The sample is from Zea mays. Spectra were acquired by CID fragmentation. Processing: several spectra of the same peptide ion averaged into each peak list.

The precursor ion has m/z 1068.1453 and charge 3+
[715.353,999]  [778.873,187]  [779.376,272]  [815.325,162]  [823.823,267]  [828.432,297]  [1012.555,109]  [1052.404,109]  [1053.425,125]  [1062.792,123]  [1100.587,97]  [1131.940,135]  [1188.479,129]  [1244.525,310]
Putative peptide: PQHC[Carbamidomethyl]C[Carbamidomethyl]AWLGAAC[Carbamidomethyl]SFPEC[Carbamidomethyl]ASAIIPEEVNK
Match probability: 60%
Runners-up: something else, probability 40%
Peak labels:
y6	715.353
y7	828.432
y9	1012.555
y14 2+	778.873
b8	1053.425
b14 2+	823.823
b18 2+	1052.404
b22 2+	1244.525
y14 2+ isotope	779.376